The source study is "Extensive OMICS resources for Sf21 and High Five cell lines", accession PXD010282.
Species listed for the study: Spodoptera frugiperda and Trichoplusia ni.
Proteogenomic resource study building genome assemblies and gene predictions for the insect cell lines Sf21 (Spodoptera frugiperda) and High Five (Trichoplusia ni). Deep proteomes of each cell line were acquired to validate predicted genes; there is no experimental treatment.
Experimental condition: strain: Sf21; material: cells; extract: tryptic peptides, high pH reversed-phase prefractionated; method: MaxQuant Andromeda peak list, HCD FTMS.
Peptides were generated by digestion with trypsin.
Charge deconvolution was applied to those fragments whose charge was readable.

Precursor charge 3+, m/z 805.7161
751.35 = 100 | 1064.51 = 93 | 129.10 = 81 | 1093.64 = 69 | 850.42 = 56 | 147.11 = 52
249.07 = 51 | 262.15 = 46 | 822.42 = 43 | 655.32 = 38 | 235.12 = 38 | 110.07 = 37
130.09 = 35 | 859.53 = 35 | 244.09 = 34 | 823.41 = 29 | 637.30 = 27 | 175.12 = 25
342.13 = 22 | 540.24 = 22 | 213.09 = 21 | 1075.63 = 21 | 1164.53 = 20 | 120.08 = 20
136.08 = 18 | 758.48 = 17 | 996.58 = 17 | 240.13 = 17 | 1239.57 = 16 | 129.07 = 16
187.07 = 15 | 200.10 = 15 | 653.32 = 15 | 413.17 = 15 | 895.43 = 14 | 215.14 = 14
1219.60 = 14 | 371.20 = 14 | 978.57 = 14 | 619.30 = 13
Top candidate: KENEEEMDTSEPHTLTINGLK
Probability: 0.90
Modifications: none; Chemical formula: C100H163N27O40S; Intensity explained: 31%; Species: Spodoptera frugiperda
Fragment ions:
  129.10 y1-H2O
  1093.64 y10
  147.11 y1
  110.07 immonium H
  130.09 y1-NH3
  859.53 y8
  1075.63 y10-H2O
  758.48 y7
  996.58 y9
  240.13 b2-H2O
  978.57 y9-H2O